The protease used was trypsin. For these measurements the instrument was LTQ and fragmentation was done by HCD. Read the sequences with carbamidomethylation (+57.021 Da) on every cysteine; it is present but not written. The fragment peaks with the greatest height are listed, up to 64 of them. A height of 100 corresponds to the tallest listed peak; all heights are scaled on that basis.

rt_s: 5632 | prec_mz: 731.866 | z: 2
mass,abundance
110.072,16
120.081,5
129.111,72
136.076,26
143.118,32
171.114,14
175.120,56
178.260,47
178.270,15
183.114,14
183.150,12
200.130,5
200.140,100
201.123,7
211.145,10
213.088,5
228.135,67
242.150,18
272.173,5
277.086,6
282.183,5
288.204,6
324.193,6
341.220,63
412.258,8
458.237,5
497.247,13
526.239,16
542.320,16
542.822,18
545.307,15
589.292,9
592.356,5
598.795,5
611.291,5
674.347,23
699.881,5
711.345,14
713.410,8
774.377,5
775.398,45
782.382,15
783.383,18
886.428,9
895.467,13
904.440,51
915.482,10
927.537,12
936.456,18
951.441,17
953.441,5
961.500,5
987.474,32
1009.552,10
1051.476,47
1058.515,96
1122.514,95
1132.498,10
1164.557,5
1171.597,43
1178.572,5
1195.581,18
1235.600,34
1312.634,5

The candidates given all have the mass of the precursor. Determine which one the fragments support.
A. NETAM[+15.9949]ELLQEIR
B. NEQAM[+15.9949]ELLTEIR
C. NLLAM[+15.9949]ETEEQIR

C fits best. The number of matched b and y ions is 3 for A, 2 for B and 13 for C.

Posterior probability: 99%
Explained peaks: 175.12 (y1+) | 200.14 (a2+) | 228.14 (b2+) | 242.15 (internal-QI) | 277.09 (internal-M[+15.9949]E) | 288.20 (y2+) | 324.19 (b3-NH3+) | 341.22 (b3+) | 412.26 (b4+) | 526.24 (y8++) | 545.31 (y4+) | 674.35 (y5+) | 775.40 (y6+) | 886.43 (y7-H2O+) | 904.44 (y7+) | 987.47 (y8-CH4SO+) | 1051.48 (y8+) | 1058.52 (y9-CH4SO+) | 1122.51 (y9+) | 1171.60 (y10-CH4SO+) | 1235.60 (y10+)